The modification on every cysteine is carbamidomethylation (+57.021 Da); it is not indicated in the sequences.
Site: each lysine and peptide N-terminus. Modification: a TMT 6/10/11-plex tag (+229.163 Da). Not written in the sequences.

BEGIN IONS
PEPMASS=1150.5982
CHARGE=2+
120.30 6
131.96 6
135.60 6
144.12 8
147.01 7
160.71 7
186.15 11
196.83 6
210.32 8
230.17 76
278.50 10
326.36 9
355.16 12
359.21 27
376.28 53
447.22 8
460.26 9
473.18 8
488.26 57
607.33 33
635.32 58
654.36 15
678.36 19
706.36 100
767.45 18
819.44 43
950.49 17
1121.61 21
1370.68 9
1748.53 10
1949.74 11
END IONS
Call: EEFAIMQTPAGELYDK (confidence 99%)
Molecular formula: C98[13C]8H164N20[15N]2O32S | Calculated mass: 2299.1812 Da | Precursor error: +0.3 ppm | Matched intensity: 81% | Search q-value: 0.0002 | Protein match: Stalled ribosome sensor GCN1 (GCN1, Q92616) | Protein's organism: Homo sapiens | Observed mass: 2299.182 Da | Residues whose order the peaks leave open: Q7-T8, P9-E12, Y14-D15
Marked peaks: tag ion (230.17), int(PAGE) (355.16), b(1) (359.21), y(1) (376.28), a(2) (460.26), b(2) (488.26), a(3) (607.33), b(3) (635.32), y(3) (654.36), a(4) (678.36), b(4) (706.36), y(4) (767.45), b(5) (819.44), b(6) (950.49), y(8) (1121.61)

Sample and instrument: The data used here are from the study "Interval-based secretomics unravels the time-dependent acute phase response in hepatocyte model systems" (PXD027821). In terms of species, the sample is from Homo sapiens. Sample details: material: secretome (cell culture supernatant). Protein cleavage by trypsin. Analysis was carried out on Q Exactive.